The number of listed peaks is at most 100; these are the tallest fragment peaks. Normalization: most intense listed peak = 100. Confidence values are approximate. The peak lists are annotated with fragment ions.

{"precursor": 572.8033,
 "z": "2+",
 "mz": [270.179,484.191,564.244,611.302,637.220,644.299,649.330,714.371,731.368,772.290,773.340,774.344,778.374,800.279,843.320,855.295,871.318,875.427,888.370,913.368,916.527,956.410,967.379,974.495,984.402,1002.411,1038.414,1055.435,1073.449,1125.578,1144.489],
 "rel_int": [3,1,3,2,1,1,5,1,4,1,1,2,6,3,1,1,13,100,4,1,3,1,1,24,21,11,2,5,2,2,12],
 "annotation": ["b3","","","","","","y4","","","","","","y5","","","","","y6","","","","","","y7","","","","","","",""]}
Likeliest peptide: AVVPEMEK[+86.0368]R
Probability: 85%
Mods: hydroxyisobutyrylation on K8 | Precursor error: -3.3 ppm | Explained intensity: 58% | Bonds covered: 4 of 8 | Observed mass: 1143.592 Da

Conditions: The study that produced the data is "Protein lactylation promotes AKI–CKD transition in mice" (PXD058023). The biological source of the sample is Mus musculus. The study asks whether protein lactylation drives the transition from acute kidney injury to chronic kidney disease in mice. Severe and moderate ischemic AKI models (35 or 25 min bilateral renal ischemia) were compared, and the lactylome of kidney tissue was profiled over time after injury. Sample conditions: material: kidney. The proteins were cleaved with trypsin. MS instrument: timsTOF Pro. Note that fragments of known charge are reported as if singly charged.